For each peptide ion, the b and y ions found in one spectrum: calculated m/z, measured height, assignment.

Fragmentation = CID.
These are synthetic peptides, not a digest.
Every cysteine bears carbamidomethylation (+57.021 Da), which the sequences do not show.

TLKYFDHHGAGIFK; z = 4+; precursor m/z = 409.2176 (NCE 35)
(147.113 | 41) [y1] (172.121 | 1) [b3++] (204.136 | 8) [y3++] (215.139 | 84) [b2]
(232.647 | 14) [y4++] (243.806 | 3) [y7+++] (268.166 | 8) [y5++] (289.493 | 206) [y8+++]
(294.181 | 129) [y2] (296.676 | 30) [y6++] (302.489 | 17) [b7+++] (327.835 | 19) [y9+++]
(343.234 | 8) [b3] (348.175 | 24) [b8+++] (365.206 | 135) [y7++] (367.182 | 99) [b9+++]
(384.700 | 106) [b6++] (390.861 | 170) [b10+++] (431.212 | 48) [y11+++] (433.735 | 379) [y8++]
(447.563 | 13) [b12+++] (453.229 | 29) [b7++] (464.287 | 217) [y4] (473.910 | 1000) [y12+++]
(491.249 | 101) [y9++] (496.586 | 9) [b13+++] (506.297 | 39) [b4] (511.605 | 435) [y13+++]
(521.759 | 76) [b8++] (535.324 | 28) [y5] (550.270 | 60) [b9++] (564.783 | 78) [y10++]
(585.788 | 37) [b10++] (592.345 | 79) [y6] (614.299 | 161) [b11++] (646.315 | 212) [y11++]
(653.366 | 9) [b5] (670.841 | 234) [b12++] (710.362 | 9) [y12++] (729.404 | 21) [y7]
(768.393 | 35) [b6] (866.463 | 1) [y8] (905.452 | 5) [b7] (981.490 | 1) [y9]
(1128.558 | 1) [y10]

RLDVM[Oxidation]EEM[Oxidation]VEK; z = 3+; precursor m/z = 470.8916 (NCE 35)
(147.113 | 128) [y1] (188.116 | 2) [y3++] (193.113 | 2) [b3++] (261.633 | 74) [y4++]
(270.192 | 120) [b2] (276.155 | 134) [y2] (316.165 | 950) [b5++] (326.155 | 49) [y5++]
(375.224 | 135) [y3] (380.687 | 254) [b6++] (385.219 | 777) [b3] (390.676 | 107) [y6++]
(445.208 | 177) [b7++] (464.194 | 192) [y7++] (484.288 | 874) [b4] (513.728 | 422) [y8++]
(518.726 | 248) [b8++] (522.259 | 223) [y4] (568.260 | 323) [b9++] (571.241 | 20) [y9++]
(627.783 | 9) [y10++] (631.323 | 227) [b5] (632.781 | 1000) [b10++] (651.302 | 298) [y5]
(760.366 | 77) [b6] (780.344 | 786) [y6] (889.408 | 13) [b7] (927.380 | 11) [y7]
(1036.444 | 32) [b8] (1135.512 | 2) [b9]

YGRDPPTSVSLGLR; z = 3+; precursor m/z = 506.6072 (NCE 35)
(144.605 | 1) [y2++] (173.116 | 15) [y3++] (175.119 | 28) [y1] (189.100 | 1) [b3++]
(221.092 | 1) [b2] (229.658 | 6) [y4++] (246.614 | 8) [b4++] (273.174 | 32) [y5++]
(288.203 | 63) [y2] (295.140 | 14) [b5++] (322.708 | 54) [y6++] (345.224 | 730) [y3]
(377.193 | 10) [b3] (416.748 | 8) [y8++] (458.309 | 329) [y4] (492.220 | 861) [b4]
(545.341 | 1000) [y5] (571.314 | 14) [y11++] (587.299 | 110) [b11++] (589.273 | 24) [b5]
(615.809 | 60) [b12++] (644.409 | 154) [y6] (649.365 | 11) [y12++] (672.351 | 37) [b13++]
(677.875 | 9) [y13++] (686.326 | 4) [b6] (731.441 | 173) [y7] (787.373 | 91) [b7]
(832.489 | 47) [y8] (874.405 | 57) [b8] (929.541 | 6) [y9] (973.474 | 28) [b9]
(1026.594 | 2) [y10] (1060.506 | 7) [b10] (1230.611 | 1) [b12]

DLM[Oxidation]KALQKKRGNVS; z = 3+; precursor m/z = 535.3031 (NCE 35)
(205.118 | 15) [y2] (229.118 | 90) [b2] (288.147 | 4) [b5++] (319.161 | 4) [y3]
(330.693 | 71) [y6++] (344.689 | 4) [b6++] (376.154 | 73) [b3] (376.183 | 73) [y4]
(394.741 | 79) [y7++] (458.770 | 52) [y8++] (504.249 | 65) [b4] (550.830 | 307) [y10++]
(575.286 | 51) [b5] (614.863 | 1000) [b10++] (614.878 | 1000) [y11++] (643.374 | 43) [b11++]
(660.379 | 200) [y6] (688.370 | 919) [b6] (688.396 | 919) [y12++] (700.396 | 95) [b12++]
(744.938 | 23) [y13++] (749.930 | 250) [b13++] (788.474 | 93) [y7] (816.428 | 33) [b7]
(916.532 | 12) [y8] (944.523 | 13) [b8] (1029.616 | 7) [y9] (1072.618 | 1) [b9]
(1100.653 | 6) [y10]

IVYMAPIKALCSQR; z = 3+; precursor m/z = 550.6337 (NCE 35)
(175.119 | 6) [y1] (195.608 | 1) [y3++] (213.160 | 371) [b2] (275.624 | 7) [y4++]
(303.178 | 12) [y2] (332.166 | 15) [y5++] (367.684 | 4) [y6++] (376.223 | 140) [b3]
(431.732 | 34) [y7++] (458.770 | 8) [b8++] (488.274 | 8) [y8++] (507.264 | 61) [b4]
(550.240 | 1) [y4] (550.830 | 4) [b10++] (572.319 | 247) [y10++] (578.301 | 113) [b5]
(630.846 | 16) [b11++] (637.839 | 310) [y11++] (663.324 | 15) [y5] (674.362 | 10) [b12++]
(675.353 | 8) [b6] (719.371 | 1000) [y12++] (734.361 | 15) [y6] (738.391 | 2) [b13++]
(768.905 | 173) [y13++] (788.438 | 8) [b7] (862.456 | 3) [y7] (916.532 | 4) [b8]
(975.540 | 1) [y8] (987.570 | 33) [b9] (1072.593 | 1) [y9] (1100.654 | 4) [b10]
(1143.630 | 1) [y10] (1260.684 | 1) [b11] (1274.671 | 1) [y11]

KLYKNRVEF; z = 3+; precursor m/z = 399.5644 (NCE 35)
(166.086 | 48) [y1] (203.128 | 1) [b3++] (242.186 | 3) [b2] (267.176 | 2) [b4++]
(275.653 | 1) [y4++] (295.129 | 4) [y2] (324.197 | 7) [b5++] (394.197 | 1000) [y3]
(405.250 | 3) [b3] (451.782 | 25) [b7++] (478.253 | 79) [y7++] (516.303 | 65) [b8++]
(533.345 | 4) [b4] (534.795 | 142) [y8++] (550.298 | 5) [y4] (647.388 | 1) [b5]
(664.341 | 9) [y5] (792.436 | 3) [y6] (803.489 | 1) [b6] (955.500 | 1) [y7]

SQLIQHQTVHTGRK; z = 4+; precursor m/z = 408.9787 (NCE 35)
(147.113 | 1) [y1] (152.111 | 1) [y2++] (200.119 | 4) [y5+++] (216.098 | 145) [b2]
(231.145 | 8) [y4++] (233.142 | 1) [y6+++] (299.675 | 8) [y5++] (303.214 | 1) [y2]
(329.182 | 26) [b3] (349.209 | 4) [y6++] (354.195 | 4) [b6++] (355.197 | 13) [y9+++]
(360.235 | 4) [y3] (391.544 | 9) [b10+++] (397.883 | 22) [y10+++] (399.733 | 15) [y7++]
(418.225 | 1) [b7++] (425.226 | 4) [b11+++] (435.578 | 129) [y11+++] (442.266 | 6) [b4]
(444.234 | 5) [b12+++] (461.283 | 13) [y4] (463.762 | 19) [y8++] (473.272 | 1000) [y12+++]
(496.267 | 6) [b13+++] (515.958 | 33) [y13+++] (518.283 | 5) [b9++] (532.291 | 33) [y9++]
(570.325 | 2) [b5] (586.812 | 7) [b10++] (596.321 | 18) [y10++] (598.342 | 4) [y5]
(637.336 | 3) [b11++] (652.863 | 1) [y11++] (665.847 | 1) [b12++] (707.383 | 1) [b6]
(798.458 | 1) [y7] (936.490 | 1) [b8]

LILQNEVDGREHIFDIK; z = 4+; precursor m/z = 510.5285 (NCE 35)
(147.113 | 3) [y1] (188.116 | 1) [y3++] (227.175 | 84) [b2] (258.150 | 4) [y6+++]
(260.197 | 114) [y2] (301.164 | 1) [y7+++] (318.192 | 5) [y5++] (340.259 | 11) [b3]
(353.198 | 4) [y8+++] (372.205 | 22) [y9+++] (375.224 | 7) [y3] (410.547 | 17) [y10+++]
(443.570 | 39) [y11+++] (451.243 | 5) [y7++] (468.318 | 21) [b4] (468.913 | 7) [b12+++]
(486.584 | 12) [y12+++] (522.292 | 9) [y4] (524.599 | 21) [y13+++] (529.293 | 4) [y8++]
(555.630 | 2) [b14+++] (557.804 | 16) [y9++] (567.285 | 68) [y14+++] (582.361 | 9) [b5]
(593.972 | 246) [b15+++] (604.979 | 1000) [y15+++] (615.317 | 76) [y10++] (631.667 | 5) [b16+++]
(634.336 | 11) [b11++] (635.376 | 11) [y5] (642.674 | 58) [y16+++] (664.852 | 79) [y11++]
(702.865 | 13) [b12++] (711.404 | 24) [b6] (729.373 | 7) [y12++] (759.407 | 5) [b13++]
(772.435 | 1) [y6] (786.394 | 53) [y13++] (810.472 | 4) [b7] (832.941 | 1) [b14++]
(850.424 | 6) [y14++] (890.455 | 3) [b15++] (901.478 | 1) [y7] (925.499 | 4) [b8]
(946.997 | 1) [b16++] (1114.600 | 1) [y9]

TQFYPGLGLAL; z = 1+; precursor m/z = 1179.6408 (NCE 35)
(373.245 | 3) [y4] (377.182 | 3) [b3] (486.329 | 3) [y5] (540.245 | 8) [b4]
(543.350 | 5) [y6] (637.298 | 10) [b5] (640.403 | 1000) [y7] (694.320 | 12) [b6]
(803.466 | 222) [y8] (807.404 | 153) [b7] (864.425 | 69) [b8] (950.535 | 84) [y9]
(977.509 | 399) [b9] (1048.546 | 488) [b10] (1078.593 | 1) [y10]

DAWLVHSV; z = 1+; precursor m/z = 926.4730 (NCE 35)
(342.177 | 409) [y3] (373.151 | 147) [b3] (441.246 | 130) [y4] (486.235 | 286) [b4]
(554.330 | 94) [y5] (585.303 | 330) [b5] (722.362 | 1000) [b6] (740.409 | 114) [y6]
(809.394 | 955) [b7] (811.446 | 156) [y7]

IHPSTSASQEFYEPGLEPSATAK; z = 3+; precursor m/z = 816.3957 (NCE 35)
(239.137 | 1) [y5++] (251.150 | 9) [b2] (287.663 | 3) [y6++] (312.161 | 8) [b6++]
(319.198 | 12) [y3] (348.203 | 3) [b3] (352.185 | 4) [y7++] (390.235 | 13) [y4]
(391.196 | 7) [b8++] (408.727 | 10) [y8++] (435.235 | 5) [b4] (437.237 | 4) [y9++]
(455.225 | 13) [b9++] (477.267 | 14) [y5] (485.764 | 729) [y10++] (519.746 | 63) [b10++]
(536.283 | 10) [b5] (550.285 | 32) [y11++] (574.320 | 312) [y6] (593.280 | 75) [b11++]
(623.315 | 11) [b6] (631.817 | 21) [y12++] (674.812 | 180) [b12++] (694.352 | 33) [b7]
(703.362 | 167) [y7] (705.351 | 28) [y13++] (739.333 | 938) [b13++] (769.872 | 16) [y14++]
(781.384 | 35) [b8] (787.860 | 41) [b14++] (873.468 | 257) [y9] (877.418 | 11) [y16++]
(909.442 | 22) [b9] (912.936 | 12) [y17++] (937.434 | 257) [b17++] (956.452 | 11) [y18++]
(970.520 | 1000) [y10] (985.960 | 6) [b18++] (1029.476 | 3) [b19++] (1038.485 | 42) [b10]
(1050.492 | 3) [y20++] (1064.995 | 23) [b20++] (1099.018 | 31) [y21++] (1099.563 | 223) [y11]
(1115.519 | 28) [b21++] (1151.037 | 4) [b22++] (1167.548 | 3) [y22++] (1185.553 | 65) [b11]
(1262.626 | 90) [y12] (1348.617 | 59) [b12] (1409.695 | 8) [y13] (1477.659 | 227) [b13]
(1538.737 | 1) [y14]